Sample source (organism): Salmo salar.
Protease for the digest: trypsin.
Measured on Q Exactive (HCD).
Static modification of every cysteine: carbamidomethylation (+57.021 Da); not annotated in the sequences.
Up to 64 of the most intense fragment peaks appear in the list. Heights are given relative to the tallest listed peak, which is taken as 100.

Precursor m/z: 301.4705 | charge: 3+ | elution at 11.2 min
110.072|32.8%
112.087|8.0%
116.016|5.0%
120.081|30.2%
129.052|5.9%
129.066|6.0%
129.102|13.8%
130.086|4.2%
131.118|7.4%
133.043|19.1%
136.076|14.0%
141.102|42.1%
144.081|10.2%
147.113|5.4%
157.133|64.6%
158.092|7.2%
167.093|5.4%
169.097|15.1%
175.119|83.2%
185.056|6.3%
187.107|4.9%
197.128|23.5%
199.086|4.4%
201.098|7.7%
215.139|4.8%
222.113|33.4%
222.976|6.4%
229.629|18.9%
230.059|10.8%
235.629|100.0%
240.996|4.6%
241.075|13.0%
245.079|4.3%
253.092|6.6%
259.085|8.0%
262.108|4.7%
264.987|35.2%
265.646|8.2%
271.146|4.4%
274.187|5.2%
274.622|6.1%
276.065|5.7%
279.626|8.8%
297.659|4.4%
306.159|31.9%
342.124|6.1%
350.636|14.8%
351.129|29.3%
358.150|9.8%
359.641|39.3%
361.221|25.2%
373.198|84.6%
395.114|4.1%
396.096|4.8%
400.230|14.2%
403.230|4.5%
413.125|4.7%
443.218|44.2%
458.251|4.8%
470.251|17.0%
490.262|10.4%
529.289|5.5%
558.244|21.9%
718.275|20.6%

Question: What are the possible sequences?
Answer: AICDHMR (prob. 99%)

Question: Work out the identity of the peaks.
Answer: imm(H) 110.072 | imm(R-NH3) 112.087 | imm(C(cam)) 133.043 | a2 157.133 | y1-NH3 158.092 | y1 175.119 | y3^2+ 222.113 | y4^2+ 279.626 | y2 306.159 | y5-H2O^2+ 350.636 | y5-NH3^2+ 351.129 | y5^2+ 359.641 | int CDH 413.125 | y3 443.218 | y4 558.244 | y5 718.275

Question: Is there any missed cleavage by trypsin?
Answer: Zero.

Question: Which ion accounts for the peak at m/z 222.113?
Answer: m/z 222.113 is identified as y3^2+, representing the last 3 residues (HMR), charge 2+.